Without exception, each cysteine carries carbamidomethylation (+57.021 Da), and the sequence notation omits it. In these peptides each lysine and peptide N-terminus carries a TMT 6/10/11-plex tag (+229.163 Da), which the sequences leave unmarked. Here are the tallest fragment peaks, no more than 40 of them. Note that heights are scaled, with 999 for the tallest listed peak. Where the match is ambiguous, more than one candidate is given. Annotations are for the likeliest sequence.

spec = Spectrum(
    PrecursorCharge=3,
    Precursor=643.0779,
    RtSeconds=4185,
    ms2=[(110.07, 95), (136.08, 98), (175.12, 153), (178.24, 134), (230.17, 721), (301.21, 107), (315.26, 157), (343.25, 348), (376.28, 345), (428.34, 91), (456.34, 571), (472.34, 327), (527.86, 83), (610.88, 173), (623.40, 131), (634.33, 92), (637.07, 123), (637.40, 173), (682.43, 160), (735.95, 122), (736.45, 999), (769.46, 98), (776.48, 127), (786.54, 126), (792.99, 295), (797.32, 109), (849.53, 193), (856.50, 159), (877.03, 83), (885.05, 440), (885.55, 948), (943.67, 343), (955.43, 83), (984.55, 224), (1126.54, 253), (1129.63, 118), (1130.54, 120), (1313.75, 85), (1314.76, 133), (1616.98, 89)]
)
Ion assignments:
- y1, 376.28
- y4, 943.67
- y4 2+, 472.34
- y7 2+, 623.40
- y9 2+, 736.45
- y10 2+, 792.99
- b1, 343.25
- b2, 456.34
- b4, 682.43
- b5, 769.46
- b6, 856.50
- b7, 984.55
- b10 2+, 776.48
- y5-NH3 2+, 527.86
- a1, 315.26
- a2, 428.34
- precursor-H2O 3+, 637.07
- precursor-NH3 3+, 637.40
- cleaved tag, 230.17
Likeliest peptide: LLPESSQPLKK (confident, 99%)
Monoisotopic mass: 1926.2122 Da | Precursor error: -0.2 ppm | Explained intensity: 59% | Bonds covered: 7 of 10 | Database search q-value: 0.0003 | Order not fixed by the main ion series: P3-E4, P8-K10

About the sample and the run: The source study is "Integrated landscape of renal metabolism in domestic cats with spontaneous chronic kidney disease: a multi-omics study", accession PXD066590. This one is from Felis catus. Tissue bead-beaten in RIPA, spiked with beta-lactoglobulin, reduced, alkylated, acetone precipitated, trypsin/Lys-C digested, TMT 6-plex labelled, pooled, RP and SCX cleaned; nanoLC-MS/MS on Orbitrap Fusion Lumos, three injections per TMT set. The sample: material: kidney medulla. Enzyme used for proteolysis: trypsin. Measurements were performed with Orbitrap Fusion Lumos as the instrument.